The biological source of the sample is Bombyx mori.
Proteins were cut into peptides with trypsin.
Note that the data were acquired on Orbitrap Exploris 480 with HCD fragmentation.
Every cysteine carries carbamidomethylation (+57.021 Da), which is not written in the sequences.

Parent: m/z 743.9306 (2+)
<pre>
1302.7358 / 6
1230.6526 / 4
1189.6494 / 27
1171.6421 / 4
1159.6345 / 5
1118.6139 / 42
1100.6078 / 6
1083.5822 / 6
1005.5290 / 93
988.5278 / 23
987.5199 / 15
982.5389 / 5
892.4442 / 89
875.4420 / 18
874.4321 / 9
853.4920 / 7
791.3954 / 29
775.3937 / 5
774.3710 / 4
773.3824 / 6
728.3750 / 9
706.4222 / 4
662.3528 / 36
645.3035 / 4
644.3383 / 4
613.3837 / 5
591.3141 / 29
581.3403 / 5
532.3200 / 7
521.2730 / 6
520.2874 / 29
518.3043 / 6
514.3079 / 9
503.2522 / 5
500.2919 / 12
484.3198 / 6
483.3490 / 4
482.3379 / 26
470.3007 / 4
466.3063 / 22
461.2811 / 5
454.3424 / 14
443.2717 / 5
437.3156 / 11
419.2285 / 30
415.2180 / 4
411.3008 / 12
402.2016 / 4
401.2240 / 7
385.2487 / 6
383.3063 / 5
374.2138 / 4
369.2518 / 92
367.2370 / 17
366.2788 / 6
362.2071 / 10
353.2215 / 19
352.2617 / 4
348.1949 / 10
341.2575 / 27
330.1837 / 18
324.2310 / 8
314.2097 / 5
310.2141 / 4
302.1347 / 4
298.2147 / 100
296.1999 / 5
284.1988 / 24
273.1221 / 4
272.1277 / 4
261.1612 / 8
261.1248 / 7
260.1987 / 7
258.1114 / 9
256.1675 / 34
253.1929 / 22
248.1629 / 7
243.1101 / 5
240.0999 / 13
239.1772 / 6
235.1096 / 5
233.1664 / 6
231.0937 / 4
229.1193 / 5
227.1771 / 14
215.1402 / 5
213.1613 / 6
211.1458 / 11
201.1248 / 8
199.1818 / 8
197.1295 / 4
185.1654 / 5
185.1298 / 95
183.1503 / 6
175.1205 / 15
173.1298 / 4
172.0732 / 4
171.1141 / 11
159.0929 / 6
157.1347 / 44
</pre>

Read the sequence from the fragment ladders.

Neutral mass 1485.847 Da (precursor m/z 743.9306, 2+).

y ions read from the C-terminal end; the starting point is water plus a proton (19.018):
y2 248.1629: +229.1451 = a gap (could be K + T, in either order)
y3 362.2071: +114.0442 = N
y4 419.2285: +57.0214 = G
y6 591.3141: +172.0856 = a gap (could be A + T, in either order)
y7 662.3528: +71.0387 = A
y8 791.3954: +129.0426 = E
y9 892.4442: +101.0488 = T
y10 1005.5290: +113.0848 = L/I
y11 1118.6139: +113.0849 = L/I
y12 1189.6494: +71.0355 = A
y13 1302.7358: +113.0864 = L/I
Going from the last y ion to the whole peptide (MH+): 184.12 = a gap (could be A + L/I, in either order)

b fragments, read from the N-terminus, starting with one proton (1.007):
b2 185.1298: +184.1225 = a gap (could be A + L/I, in either order)
b3 298.2147: +113.0849 = L/I
b4 369.2518: +71.0371 = A
b5 482.3379: +113.0861 = L/I

So far the sequence reads [184.1225]LALLTEA[172.0856]GN[229.1451], with masses in place of the unread parts. I and L are not distinguished.

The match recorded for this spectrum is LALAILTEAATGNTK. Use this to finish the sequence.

- LA: calculated 184.121, observed 184.1225
- AT: calculated 172.085, observed 172.0856
- TK: calculated 229.143, observed 229.1451
The whole peptide comes to 1485.840 Da, against 1485.847 measured.

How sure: high
Fragment matches: 157.1347 = a2; 172.0732 = internal-GN; 185.1298 = b2; 197.1295 = internal-LT-H2O; 199.1818 = internal-IL-CO; 215.1402 = internal-LT; 227.1771 = internal-IL; 248.1629 = y2; 256.1675 = internal-ALA; 272.1277 = internal-EAA; 273.1221 = internal-TGN; 298.2147 = b3; 302.1347 = internal-TEA; 341.2575 = a4; 362.2071 = y3; 369.2518 = b4; 402.2016 = y4-NH3; 411.3008 = internal-LAIL; 419.2285 = y4; 454.3424 = a5; 482.3379 = b5; 503.2522 = y5-NH3; 591.3141 = y6; 644.3383 = y7-H2O; 662.3528 = y7; 773.3824 = y8-H2O; 774.3710 = y8-NH3; 791.3954 = y8; 874.4321 = y9-H2O; 892.4442 = y9; 987.5199 = y10-H2O; 1005.5290 = y10; 1100.6078 = y11-H2O; 1118.6139 = y11; 1171.6421 = y12-H2O; 1189.6494 = y12; 1302.7358 = y13